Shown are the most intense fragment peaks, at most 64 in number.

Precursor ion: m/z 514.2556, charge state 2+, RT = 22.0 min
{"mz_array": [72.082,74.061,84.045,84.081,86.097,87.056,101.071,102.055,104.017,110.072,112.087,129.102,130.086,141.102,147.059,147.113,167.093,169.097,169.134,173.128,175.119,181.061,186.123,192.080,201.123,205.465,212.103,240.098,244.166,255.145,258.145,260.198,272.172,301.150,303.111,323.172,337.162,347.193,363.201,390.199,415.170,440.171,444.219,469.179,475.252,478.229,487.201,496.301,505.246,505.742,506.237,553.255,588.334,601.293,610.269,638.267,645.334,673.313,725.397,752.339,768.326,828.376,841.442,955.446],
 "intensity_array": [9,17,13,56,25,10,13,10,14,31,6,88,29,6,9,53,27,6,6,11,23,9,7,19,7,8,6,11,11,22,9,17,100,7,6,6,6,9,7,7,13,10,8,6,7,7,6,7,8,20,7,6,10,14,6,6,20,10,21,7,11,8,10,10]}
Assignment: C[Propionamide]QHLQAEK
Chance of being right: 0.70
Neutral mass: 1026.497 Da
Peak labels: y1 at 147.113 | y3 at 347.193 | y4 at 475.252 | y5 at 588.334 | y6 at 725.397 | y6++ at 363.201 | b2 at 303.111 | b3 at 440.171 | b4 at 553.255 | y1-H2O at 129.102 | y1-NH3 at 130.086 | y2-H2O at 258.145 | a1 at 147.059 | precursor-H2O++ at 505.246 | precursor-NH3++ at 505.742 | imm. E-H2O at 84.045 | imm. K-NH3 at 84.081 | imm. L/I at 86.097 | imm. Q at 101.071 | imm. E at 102.055 | imm. H at 110.072

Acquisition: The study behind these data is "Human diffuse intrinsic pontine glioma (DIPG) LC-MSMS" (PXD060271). organism=Homo sapiens. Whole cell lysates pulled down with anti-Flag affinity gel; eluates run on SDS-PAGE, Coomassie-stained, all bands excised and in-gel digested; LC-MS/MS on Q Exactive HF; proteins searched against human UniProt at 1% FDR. Experimental condition: material: cells; extract: anti-Flag immunoprecipitation. Enzyme used for proteolysis: trypsin. The spectra come from Q Exactive HF, and fragmentation was by HCD.